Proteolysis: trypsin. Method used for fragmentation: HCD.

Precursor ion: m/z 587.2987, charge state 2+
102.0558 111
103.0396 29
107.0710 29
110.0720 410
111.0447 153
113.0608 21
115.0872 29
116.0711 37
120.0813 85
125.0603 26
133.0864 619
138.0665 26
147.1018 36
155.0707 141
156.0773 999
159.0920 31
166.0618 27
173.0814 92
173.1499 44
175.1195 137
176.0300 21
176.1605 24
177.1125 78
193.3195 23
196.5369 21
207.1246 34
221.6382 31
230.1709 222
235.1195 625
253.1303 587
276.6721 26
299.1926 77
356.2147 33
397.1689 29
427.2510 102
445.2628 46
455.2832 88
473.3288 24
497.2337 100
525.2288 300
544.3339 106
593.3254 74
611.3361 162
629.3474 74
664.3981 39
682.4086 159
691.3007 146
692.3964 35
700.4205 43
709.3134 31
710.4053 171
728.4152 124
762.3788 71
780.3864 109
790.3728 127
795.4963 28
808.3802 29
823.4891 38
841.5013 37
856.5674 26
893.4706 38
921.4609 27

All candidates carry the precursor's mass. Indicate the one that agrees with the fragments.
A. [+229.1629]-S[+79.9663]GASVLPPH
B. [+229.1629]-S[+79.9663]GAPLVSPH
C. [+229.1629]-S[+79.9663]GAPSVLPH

Which one? C, [+229.1629]-S[+79.9663]GAPSVLPH. Ion types: b and y; matched: 5 for A, 5 for B and 7 for C.

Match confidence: high
Fragment assignments:
ion	m/z
immonium H	110.0720
y1-H2O+	138.0665
y1+	156.0773
whole tag	230.1709
y2-H2O+	235.1195
y2+	253.1303
b2-H3PO4+	356.2147
b1+	397.1689
b3-H3PO4+	427.2510
a3+	497.2337
b3+	525.2288
b5-H3PO4+	611.3361
b5-H2O+	691.3007
b5+	709.3134
b6-H3PO4+	710.4053
a6+	780.3864
b6-H2O+	790.3728
b6+	808.3802
b7-H3PO4+	823.4891
a7+	893.4706
b7+	921.4609